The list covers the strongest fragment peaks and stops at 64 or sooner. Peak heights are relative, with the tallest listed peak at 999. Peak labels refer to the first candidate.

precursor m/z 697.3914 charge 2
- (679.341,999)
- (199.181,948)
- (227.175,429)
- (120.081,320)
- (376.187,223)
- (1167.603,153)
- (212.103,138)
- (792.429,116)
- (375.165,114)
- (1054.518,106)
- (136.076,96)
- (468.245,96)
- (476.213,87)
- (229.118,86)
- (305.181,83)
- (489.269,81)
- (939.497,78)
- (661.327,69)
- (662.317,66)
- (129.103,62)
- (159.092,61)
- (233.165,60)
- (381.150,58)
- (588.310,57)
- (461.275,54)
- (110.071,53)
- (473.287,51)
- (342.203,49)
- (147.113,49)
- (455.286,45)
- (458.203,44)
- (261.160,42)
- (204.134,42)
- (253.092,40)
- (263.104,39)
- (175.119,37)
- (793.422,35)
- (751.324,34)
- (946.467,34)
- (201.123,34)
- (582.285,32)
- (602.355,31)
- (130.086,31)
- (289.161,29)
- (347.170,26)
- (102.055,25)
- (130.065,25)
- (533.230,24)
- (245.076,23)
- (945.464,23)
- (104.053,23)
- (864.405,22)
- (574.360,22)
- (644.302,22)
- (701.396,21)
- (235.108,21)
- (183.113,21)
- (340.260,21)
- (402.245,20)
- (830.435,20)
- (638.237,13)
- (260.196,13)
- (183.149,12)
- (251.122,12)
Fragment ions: {"147.11": "y1", "204.13": "y2", "305.18": "y3", "468.25": "y4", "582.29": "y5", "679.34": "y6", "792.43": "y7", "939.50": "y8", "1054.52": "y9", "1167.60": "y10", "227.18": "b2", "340.26": "b3", "455.29": "b4", "602.36": "b5", "129.10": "y1-H2O", "130.09": "y1-NH3", "661.33": "y6-H2O", "662.32": "y6-NH3", "199.18": "a2", "574.36": "a5", "201.12": "LD-CO internal", "212.10": "PN internal", "229.12": "LD internal", "233.17": "FI-CO internal", "235.11": "DF-CO internal", "261.16": "FI internal", "263.10": "DF internal", "342.20": "ILD internal", "375.17": "PNY internal", "376.19": "LDF internal", "476.21": "PNYT internal", "489.27": "ILDF internal", "120.08": "F immonium", "136.08": "Y immonium"}
Peptide call: LILDFIPNYTGK [99%]
PTMs: none; Molecular formula: C67H104N14O18; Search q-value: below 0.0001; Protein: Glycosyl hydrolase family 13 catalytic domain-containing protein (DPMN_099351, A0A9D4R7K3); Protein positions: 205-216; Species: Dreissena polymorpha; Residues the ladder does not order: none

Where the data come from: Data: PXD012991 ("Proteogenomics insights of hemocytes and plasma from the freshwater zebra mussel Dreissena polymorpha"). The sample was sourced from Dreissena polymorpha. Protein cleavage by trypsin. Data were collected on Q Exactive.